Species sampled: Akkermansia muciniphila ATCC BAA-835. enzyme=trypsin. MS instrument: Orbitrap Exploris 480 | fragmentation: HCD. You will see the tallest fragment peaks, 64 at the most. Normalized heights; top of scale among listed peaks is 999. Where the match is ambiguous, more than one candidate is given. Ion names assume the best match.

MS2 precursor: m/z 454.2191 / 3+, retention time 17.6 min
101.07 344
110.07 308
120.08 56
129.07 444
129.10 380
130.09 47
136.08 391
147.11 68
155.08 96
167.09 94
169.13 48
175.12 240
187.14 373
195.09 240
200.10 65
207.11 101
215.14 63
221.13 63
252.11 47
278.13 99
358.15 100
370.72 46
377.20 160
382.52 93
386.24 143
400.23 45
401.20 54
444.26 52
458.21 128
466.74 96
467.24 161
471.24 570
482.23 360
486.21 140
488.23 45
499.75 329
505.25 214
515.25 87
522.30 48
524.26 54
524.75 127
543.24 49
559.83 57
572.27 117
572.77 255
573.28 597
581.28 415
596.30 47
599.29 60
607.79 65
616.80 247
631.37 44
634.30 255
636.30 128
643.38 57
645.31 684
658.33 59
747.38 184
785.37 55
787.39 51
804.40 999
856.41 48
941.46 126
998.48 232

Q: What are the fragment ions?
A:
  101.07 a2
  110.07 Imm-H
  129.07 b2
  136.08 Imm-Y
  167.09 internal-GH-28
  175.12 y1
  195.09 internal-GH
  200.10 b3
  252.11 internal-GHG
  278.13 y2
  358.15 internal-YGH
  377.20 y3
  471.24 y8^2
  488.23 y4-17
  499.75 y9^2
  505.25 y4
  572.27 y10-18^2
  581.28 y10^2
  607.79 y11-18^2
  616.80 y11^2
  634.30 y5
  636.30 y12-18^2
  645.31 y12^2
  747.38 y6
  804.40 y7
  941.46 y8
  998.48 y9

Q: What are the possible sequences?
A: AGAYGHGLEQVCR [99%]

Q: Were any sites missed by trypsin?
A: Missed sites: 0.

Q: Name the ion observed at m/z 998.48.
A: m/z 998.48 corresponds to y9, i.e. the last 9 residues (GHGLEQVCR), charge 1+.

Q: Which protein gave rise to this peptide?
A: Alanine racemase (Amuc_2011, B2UP50), residues 40 to 52.